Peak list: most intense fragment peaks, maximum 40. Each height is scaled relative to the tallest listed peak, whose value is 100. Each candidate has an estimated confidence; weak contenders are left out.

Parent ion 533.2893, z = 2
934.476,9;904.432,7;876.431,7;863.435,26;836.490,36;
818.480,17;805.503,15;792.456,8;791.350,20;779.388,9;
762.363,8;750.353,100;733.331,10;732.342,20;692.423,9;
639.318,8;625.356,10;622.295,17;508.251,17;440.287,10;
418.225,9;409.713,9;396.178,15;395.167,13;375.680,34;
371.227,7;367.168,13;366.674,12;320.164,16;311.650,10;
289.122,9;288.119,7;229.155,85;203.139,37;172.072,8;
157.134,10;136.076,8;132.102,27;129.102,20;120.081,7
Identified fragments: y(1) +L (132.102); y(2) +A (203.139); b(3) +EHQ (395.167); b(4) +I (508.251); b(5) +N (622.295); b(5) 2+ (311.650); b(6) +Q (750.353); b(6) 2+ (375.680); b(7) +I (863.435); b(8) +A (934.476); b(6)-H2O (732.342); b(6)-NH3 (733.331); b(6)-H2O 2+ (366.674)
Suggested sequence: EHQINQIAL (98%)
Mods: none
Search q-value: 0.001
Precursor neutral mass: 1064.564 Da
Order taken from the database: E1-Q3

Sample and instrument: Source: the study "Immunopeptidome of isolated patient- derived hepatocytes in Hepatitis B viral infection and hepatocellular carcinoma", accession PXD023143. The sample originates from Homo sapiens. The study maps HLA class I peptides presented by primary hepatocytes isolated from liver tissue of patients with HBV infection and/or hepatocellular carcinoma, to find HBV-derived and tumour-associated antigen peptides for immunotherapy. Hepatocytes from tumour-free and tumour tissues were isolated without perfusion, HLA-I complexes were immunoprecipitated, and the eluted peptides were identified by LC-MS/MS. Sample conditions: extract: HLA-I bound peptides (immunoprecipitation). Protease: none. These are HCD spectra acquired on Orbitrap Fusion Lumos.